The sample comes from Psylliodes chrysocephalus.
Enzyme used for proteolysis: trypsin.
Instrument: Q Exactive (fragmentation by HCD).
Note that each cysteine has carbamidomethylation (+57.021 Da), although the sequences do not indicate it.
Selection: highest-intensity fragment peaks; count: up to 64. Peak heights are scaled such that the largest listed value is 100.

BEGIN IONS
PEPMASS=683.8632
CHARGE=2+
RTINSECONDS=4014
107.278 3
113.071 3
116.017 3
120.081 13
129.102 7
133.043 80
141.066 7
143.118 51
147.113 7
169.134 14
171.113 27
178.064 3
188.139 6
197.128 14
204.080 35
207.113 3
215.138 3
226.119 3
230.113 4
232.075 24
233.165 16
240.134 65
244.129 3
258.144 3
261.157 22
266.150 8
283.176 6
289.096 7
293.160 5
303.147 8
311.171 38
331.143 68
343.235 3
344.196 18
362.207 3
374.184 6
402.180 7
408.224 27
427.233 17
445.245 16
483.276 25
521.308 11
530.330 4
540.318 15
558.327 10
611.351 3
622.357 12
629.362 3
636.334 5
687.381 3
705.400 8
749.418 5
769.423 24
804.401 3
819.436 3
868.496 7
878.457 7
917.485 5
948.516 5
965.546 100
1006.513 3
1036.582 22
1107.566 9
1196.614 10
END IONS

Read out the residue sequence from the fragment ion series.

The neutral mass is 1365.712 Da for the 2+ precursor at m/z 683.8632.

From a start of water plus a proton (19.018), the y ions read from the C-terminal end:
y1 147.113: +128.095 = K
y2 261.157: +114.044 = N
y3 408.224: +147.067 = F
y4 521.308: +113.084 = L/I
y5 622.357: +101.049 = T
y6 769.423: +147.066 = F
y7 868.496: +99.073 = V
y8 965.546: +97.050 = P
y9 1036.582: +71.036 = A
y10 1196.614: +160.032 = C(+57.02)
MH+ - last y ion: 170.11 = a gap, perhaps A + V, or G + L/I

Series: b; read from: N-terminus; start: a proton (1.007):
b2 171.113: +170.106 = a gap, perhaps A + V, or G + L/I
b3 331.143: +160.030 = C(+57.02)
b4 402.180: +71.037 = A

From these steps alone: {170.106}CAPVFTLFNK. L = Leu or Ile.

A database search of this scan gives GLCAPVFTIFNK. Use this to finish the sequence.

GL weighs 170.106, for the gap of 170.106.
Its calculated mass is 1365.711 Da, and the precursor gives 1365.712.

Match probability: 99%
Fragment annotation: imm(F) = 120.081, y(1)-H2O+ = 129.102, imm(C(cam)) = 133.043, a(2)+ = 143.118, y(1)+ = 147.113, internal PV-CO = 169.134, b(2)+ = 171.113, internal PV = 197.128, internal CA-CO = 204.080, internal TI = 215.138, internal CA = 232.075, y(2)-NH3+ = 244.129, y(2)+ = 261.157, a(3)+ = 303.147, b(3)+ = 331.143, internal PVF = 344.196, internal FTI = 362.207, a(4)+ = 374.184, b(4)+ = 402.180, y(3)+ = 408.224, internal PVFT = 445.245, y(8)++ = 483.276, y(4)+ = 521.308, internal PVFTI = 558.327, y(5)+ = 622.357, internal PVFTIF = 705.400, y(6)+ = 769.423, y(7)+ = 868.496, y(8)-NH3+ = 948.516, y(8)+ = 965.546, y(9)+ = 1036.582, y(10)+ = 1196.614